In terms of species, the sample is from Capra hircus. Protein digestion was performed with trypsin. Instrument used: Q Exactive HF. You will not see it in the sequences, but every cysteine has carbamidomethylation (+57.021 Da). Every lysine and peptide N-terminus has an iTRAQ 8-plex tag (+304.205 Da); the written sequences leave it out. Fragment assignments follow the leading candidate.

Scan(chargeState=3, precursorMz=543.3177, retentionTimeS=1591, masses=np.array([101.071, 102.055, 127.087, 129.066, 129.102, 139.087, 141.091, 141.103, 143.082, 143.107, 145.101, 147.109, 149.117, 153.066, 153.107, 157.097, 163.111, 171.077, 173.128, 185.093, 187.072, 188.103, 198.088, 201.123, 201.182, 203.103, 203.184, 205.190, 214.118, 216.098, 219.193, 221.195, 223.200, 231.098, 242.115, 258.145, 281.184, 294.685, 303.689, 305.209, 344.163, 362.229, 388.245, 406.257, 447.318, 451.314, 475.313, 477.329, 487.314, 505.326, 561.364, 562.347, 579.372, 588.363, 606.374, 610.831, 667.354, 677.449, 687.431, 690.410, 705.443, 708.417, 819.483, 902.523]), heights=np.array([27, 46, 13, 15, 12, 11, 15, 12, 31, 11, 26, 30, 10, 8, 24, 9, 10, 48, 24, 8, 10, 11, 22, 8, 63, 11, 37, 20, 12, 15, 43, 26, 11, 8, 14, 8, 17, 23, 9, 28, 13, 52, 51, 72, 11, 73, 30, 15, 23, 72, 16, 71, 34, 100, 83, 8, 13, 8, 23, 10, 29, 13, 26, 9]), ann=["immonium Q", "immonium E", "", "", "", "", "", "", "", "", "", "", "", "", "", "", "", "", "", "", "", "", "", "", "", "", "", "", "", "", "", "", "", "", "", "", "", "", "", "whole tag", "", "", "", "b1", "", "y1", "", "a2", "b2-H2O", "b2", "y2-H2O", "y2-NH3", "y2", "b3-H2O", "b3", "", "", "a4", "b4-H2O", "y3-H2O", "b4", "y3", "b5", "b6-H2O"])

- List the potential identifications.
  TVTVNTEQK
Probability: 99%

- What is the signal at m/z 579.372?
  Ion: y2. m/z: 579.372. Corresponds to the last 2 residues (QK), charge 1+.

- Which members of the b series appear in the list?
  b1, b2, b3, b4 and b5.

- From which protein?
  Myosin light chain kinase, smooth muscle (MYLK, A0A452ET89), residues 1433 to 1441.

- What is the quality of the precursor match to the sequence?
  That is an error of -5.5 ppm, since the calculated m/z is 543.3207.